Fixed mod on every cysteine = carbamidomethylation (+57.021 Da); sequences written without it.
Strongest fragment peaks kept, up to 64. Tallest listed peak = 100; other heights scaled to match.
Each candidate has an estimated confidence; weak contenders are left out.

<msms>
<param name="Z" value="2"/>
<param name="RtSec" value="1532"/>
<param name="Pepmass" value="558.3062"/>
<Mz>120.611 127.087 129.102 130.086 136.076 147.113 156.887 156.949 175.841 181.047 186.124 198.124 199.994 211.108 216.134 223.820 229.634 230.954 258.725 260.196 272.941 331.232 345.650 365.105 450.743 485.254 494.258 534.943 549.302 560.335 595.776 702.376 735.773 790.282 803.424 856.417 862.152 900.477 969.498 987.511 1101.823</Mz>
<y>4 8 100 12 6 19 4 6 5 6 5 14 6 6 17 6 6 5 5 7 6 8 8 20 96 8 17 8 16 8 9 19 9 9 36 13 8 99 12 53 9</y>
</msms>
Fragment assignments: 147.11 [y1]; 260.20 [y2]; 331.23 [y3]; 702.38 [y7]; 803.42 [y8]; 900.48 [y9]; 450.74 [y9^2]; 987.51 [y10]; 494.26 [y10^2]; 216.13 [b2]; 856.42 [b9]; 969.50 [b10]; 485.25 [b10^2]; 129.10 [y1-H2O]; 130.09 [y1-NH3]; 198.12 [b2-H2O]; 549.30 [precursor-H2O^2]
Likeliest peptide: KSPTGNEAALK (confident, 99%)
PTMs: none; Theoretical neutral mass: 1114.5982 Da; Share of listed intensity explained: 76%; Bond coverage: 7 of 10; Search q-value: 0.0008; Source protein: Ribosome-associated protein STM1 (STM1, A0A1D8PK71); Location: 55-65; Precursor neutral mass: 1114.598 Da

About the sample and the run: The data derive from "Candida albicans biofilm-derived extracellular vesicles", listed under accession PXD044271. The sample is from Candida albicans. Conditions of this sample: strain: SC5314; material: biofilm-derived extracellular vesicles; medium: RPMI 1640 with HEPES; time: 48 h biofilm growth. The peptides come from proteins digested with trypsin. The mass spectrometer was Q Exactive HF.